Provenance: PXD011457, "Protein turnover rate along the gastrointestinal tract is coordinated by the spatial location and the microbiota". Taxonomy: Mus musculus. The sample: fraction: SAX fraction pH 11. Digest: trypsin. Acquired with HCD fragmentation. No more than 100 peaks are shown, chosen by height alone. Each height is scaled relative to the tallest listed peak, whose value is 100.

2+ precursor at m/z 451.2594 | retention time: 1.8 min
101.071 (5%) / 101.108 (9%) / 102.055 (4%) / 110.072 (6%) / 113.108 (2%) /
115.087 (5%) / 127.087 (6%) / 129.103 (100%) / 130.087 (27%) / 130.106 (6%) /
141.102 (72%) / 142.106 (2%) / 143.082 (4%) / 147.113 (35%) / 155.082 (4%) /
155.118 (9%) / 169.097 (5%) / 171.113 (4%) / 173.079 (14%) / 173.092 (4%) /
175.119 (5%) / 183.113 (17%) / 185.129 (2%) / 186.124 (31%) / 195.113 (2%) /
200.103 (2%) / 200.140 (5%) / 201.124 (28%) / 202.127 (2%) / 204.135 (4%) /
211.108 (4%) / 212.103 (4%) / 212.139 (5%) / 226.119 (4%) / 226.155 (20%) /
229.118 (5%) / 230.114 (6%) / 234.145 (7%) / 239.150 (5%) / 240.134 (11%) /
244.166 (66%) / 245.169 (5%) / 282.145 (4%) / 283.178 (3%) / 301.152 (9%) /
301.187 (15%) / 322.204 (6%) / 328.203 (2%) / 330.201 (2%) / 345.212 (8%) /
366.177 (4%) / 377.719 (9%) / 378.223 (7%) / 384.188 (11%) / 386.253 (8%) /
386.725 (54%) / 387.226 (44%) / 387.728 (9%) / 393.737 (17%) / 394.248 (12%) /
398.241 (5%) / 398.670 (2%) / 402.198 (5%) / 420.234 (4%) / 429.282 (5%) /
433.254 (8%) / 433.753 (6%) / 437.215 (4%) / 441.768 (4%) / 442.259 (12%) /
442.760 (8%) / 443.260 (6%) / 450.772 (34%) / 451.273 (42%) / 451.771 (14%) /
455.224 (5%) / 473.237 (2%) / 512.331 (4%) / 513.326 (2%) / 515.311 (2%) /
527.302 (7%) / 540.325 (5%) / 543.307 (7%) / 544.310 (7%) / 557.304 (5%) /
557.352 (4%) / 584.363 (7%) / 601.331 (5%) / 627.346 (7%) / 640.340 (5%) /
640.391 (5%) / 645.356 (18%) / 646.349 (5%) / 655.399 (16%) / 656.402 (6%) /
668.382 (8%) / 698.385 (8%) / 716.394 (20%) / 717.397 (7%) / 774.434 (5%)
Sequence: (+57.02)-KATGAATPK
Assignment confidence: 65%
Other contenders: K(+57.02)ATGAATPK (10%)
Same sequence; the site is what is uncertain.
Neutral mass: 900.504 Da
Identified fragments under the best match: y_1 at 147.113, y_2 at 244.166, y_3 at 345.212, y_6 at 544.310, y_7 at 645.356, y_8 at 716.394, b_1 at 186.124, b_6 at 557.304, y_1-H2O at 129.103, y_1-NH3 at 130.087, y_2-H2O at 226.155, y_4-H2O at 398.241, y_7-H2O at 627.346, y_8-H2O at 698.385, b_2-H2O at 239.150, b_2-NH3 at 240.134, b_7-H2O at 640.340, internal-GAA at 200.103, internal-ATG-H2O at 212.103, internal-ATG at 230.114, internal-ATGA at 301.152, imm K at 101.108, y_1-H2O iso1 at 130.106, y_2 iso1 at 245.169, y_8 iso1 at 717.397